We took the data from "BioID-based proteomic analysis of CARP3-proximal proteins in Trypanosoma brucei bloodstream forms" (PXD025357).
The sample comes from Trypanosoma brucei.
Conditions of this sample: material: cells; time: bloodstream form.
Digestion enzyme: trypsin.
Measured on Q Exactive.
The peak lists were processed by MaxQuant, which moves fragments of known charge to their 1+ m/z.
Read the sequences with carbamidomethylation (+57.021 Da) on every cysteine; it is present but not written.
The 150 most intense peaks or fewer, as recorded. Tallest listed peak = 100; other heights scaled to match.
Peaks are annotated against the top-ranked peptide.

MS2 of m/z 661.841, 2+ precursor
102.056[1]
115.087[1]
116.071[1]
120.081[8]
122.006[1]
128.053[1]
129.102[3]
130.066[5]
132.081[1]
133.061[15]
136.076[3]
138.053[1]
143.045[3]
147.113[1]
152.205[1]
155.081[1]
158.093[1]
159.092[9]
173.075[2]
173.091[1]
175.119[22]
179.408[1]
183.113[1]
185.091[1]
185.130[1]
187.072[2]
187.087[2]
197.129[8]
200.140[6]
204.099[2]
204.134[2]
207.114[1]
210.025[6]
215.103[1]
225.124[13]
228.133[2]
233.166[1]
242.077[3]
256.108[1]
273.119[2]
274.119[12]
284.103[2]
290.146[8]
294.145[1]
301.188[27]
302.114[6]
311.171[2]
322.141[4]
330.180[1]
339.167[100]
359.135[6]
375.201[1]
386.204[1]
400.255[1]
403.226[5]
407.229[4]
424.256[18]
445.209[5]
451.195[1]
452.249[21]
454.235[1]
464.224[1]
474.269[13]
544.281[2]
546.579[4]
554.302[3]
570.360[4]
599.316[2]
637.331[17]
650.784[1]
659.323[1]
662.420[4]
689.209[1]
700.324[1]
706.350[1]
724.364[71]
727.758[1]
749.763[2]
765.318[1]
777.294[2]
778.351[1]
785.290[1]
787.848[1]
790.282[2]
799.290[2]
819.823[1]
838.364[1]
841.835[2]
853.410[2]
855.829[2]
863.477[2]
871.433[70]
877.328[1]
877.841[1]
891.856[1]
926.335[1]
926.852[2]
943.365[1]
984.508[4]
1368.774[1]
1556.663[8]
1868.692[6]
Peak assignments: y1 = 175.12, y2 = 290.15, y3 = 403.23, y4 = 474.27, y5 = 637.33, y6 = 724.36, y7 = 871.43, y8 = 984.51, b2 = 225.12, b3 = 339.17, b4 = 452.25, b5 = 599.32, y1-17 = 158.09, y2-17 = 273.12, y3-17 = 386.20, y6-18 = 706.35, b2-18 = 207.11, b3-17 = 322.14, a2 = 197.13, a3 = 311.17, a4 = 424.26, internal AI = 185.13, internal LN-28 = 200.14, internal LN = 228.13, internal NLF = 375.20, Imm-F = 120.08, Imm-Y = 136.08
Call: [-17.0265]-QLNLFSYAIDR (99%)
Mods: cyclisation to pyroglutamate on the N-terminus
Elemental formula: C61H91N15O18
Theoretical neutral mass: 1321.6667 Da
Matched intensity: 67%
Protein's organism: Trypanosoma brucei
Neutral mass: 1321.667 Da
Residues the ladder does not order: Q1-L2